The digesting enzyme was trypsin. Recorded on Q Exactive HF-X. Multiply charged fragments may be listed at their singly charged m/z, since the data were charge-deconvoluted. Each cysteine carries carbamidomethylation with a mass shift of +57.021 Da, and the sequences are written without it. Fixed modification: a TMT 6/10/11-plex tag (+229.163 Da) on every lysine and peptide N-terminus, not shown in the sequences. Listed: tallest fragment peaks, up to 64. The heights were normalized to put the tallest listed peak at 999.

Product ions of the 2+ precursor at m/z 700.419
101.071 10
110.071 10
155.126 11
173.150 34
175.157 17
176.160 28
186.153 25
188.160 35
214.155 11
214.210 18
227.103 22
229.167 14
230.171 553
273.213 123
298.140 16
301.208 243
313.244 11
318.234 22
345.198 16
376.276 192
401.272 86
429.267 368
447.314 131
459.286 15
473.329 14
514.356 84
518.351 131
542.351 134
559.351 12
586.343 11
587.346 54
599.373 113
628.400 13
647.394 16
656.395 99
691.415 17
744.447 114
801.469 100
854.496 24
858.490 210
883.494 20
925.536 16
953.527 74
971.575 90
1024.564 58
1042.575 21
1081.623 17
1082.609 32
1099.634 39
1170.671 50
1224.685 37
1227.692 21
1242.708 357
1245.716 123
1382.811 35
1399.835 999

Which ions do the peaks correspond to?
y1 +K at 376.276; y2 +A at 447.314; y3 +A at 518.351; y4 +E at 647.394; y5 +P at 744.447; y6 +G at 801.469; y7 +G at 858.490; y8 +L at 971.575; y9 +Q at 1099.634; b1 +A at 301.208; b2 +Q at 429.267; b3 +L at 542.351; b4 +G at 599.373; b5 +G at 656.395; b8 +PEA at 953.527; b9 +A at 1024.564; y9-H2O at 1081.623; y9-NH3 at 1082.609; a1 at 273.213; a2 at 401.272; a3 at 514.356; a5 at 628.400; a8 at 925.536; precursor-H2O²⁺ at 691.415; precursor at 1399.835; int PE at 227.103; int PEA at 298.140; Imm-Q at 101.071; cleaved tag at 230.171

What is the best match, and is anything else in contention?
{"AQLGGPEAAK": "99%"}

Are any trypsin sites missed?
The peptide contains none.